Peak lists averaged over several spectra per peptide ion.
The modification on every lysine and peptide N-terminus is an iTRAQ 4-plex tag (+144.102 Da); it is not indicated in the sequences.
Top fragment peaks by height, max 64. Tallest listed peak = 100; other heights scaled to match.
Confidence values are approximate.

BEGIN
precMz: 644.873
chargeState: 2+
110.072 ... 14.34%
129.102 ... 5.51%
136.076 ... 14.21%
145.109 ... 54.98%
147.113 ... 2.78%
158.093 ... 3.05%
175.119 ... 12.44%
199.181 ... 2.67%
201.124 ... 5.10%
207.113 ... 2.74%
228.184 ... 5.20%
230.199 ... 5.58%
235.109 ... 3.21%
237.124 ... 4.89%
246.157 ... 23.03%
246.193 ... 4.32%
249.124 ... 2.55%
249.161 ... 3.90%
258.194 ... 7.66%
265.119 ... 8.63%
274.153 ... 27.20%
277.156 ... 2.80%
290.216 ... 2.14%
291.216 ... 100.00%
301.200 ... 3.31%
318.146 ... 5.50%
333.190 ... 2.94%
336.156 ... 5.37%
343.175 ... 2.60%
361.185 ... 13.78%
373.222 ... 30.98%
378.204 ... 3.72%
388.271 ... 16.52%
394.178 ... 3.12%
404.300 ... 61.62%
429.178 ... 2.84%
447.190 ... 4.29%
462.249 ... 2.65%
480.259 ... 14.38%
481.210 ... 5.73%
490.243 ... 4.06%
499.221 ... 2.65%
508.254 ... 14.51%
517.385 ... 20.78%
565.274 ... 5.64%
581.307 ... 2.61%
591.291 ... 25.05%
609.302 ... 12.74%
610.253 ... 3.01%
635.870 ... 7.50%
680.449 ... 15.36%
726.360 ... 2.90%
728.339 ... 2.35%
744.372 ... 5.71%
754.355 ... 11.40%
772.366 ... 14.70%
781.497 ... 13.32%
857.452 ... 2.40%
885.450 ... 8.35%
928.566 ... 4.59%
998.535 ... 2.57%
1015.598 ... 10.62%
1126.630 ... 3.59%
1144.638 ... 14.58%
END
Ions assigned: 291.216 (y1), 404.300 (y2), 145.109 (intact tag), 274.153 (b1), 591.291 (b4-H2O), 246.157 (a1), 517.385 (y3), 680.449 (y4), 772.366 (b5), 508.254 (b3), 480.259 (a3), 136.076 (imm. Y), 361.185 (b2), 781.497 (y5), 609.302 (b4), 754.355 (b5-H2O), 1015.598 (y7), 265.119 (internal TY), 885.450 (b6), 635.870 (parent-H2O 2+), 744.372 (a5), 318.146 (internal SFT-H2O), 336.156 (internal SFT), 237.124 (internal TY-CO), 928.566 (y6), 490.243 (b3-H2O), 249.161 (internal YI-CO), 378.204 (internal TYI), 235.109 (internal SF), 333.190 (a2), 277.156 (internal YI), 207.113 (internal SF-CO), 499.221 (internal SFTY), 581.307 (a4), 343.175 (b2-H2O), 998.535 (b7), 249.124 (internal FT), 857.452 (a6)
Putative peptide: ESFTYIIK 99%
Modified residues: only the fixed ones
Molecular formula: C56[13C]6H97N11[15N]2O16
Monoisotopic mass: 1287.7318 Da
Intensity explained: 76%
Bond coverage: 7 of 7
Order taken from the database: none

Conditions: The origin of the sample is Plasmodium falciparum. Peptides were fragmented with HCD.